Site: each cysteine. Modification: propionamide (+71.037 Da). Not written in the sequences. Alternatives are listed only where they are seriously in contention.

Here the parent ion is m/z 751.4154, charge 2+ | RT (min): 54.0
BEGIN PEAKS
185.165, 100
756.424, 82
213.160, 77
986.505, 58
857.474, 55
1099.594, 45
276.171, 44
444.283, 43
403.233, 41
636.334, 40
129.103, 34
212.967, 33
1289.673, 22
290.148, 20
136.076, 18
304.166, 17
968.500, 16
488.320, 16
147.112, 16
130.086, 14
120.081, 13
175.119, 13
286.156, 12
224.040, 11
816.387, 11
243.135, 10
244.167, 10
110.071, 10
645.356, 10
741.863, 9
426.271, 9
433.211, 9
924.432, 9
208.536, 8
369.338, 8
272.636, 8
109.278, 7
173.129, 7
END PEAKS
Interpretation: LVW[+3.9949]IETPTNPSLK
How sure: 0.90
PTMs: oxidation to kynurenine on W3
Calculated monoisotopic mass: 1500.8188 Da
Precursor mass error: -1.7 ppm
Share of listed intensity explained: 78%
Cleavages seen: 7 of 12
Measured neutral mass: 1500.816 Da
Residues whose order the peaks leave open: L1-V2, P7-N9, P10-L12
Peak identities:
185.165 → a2+
756.424 → y7+
213.160 → b2+
986.505 → y9+
857.474 → y8+
1099.594 → y10+
276.171 → internal-W[+3.9949]I-CO
444.283 → y4+
403.233 → b3+
636.334 → y11-H2O++
129.103 → y1-H2O+
1289.673 → y11+
290.148 → internal-VW[+3.9949]
304.166 → internal-W[+3.9949]I
968.500 → y9-H2O+
147.112 → y1+
130.086 → y1-NH3+
243.135 → internal-IE
645.356 → b5+
426.271 → y4-H2O+

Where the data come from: This sample is of Bos taurus origin. The peptides come from proteins digested with trypsin. The instrument was Q Exactive HF.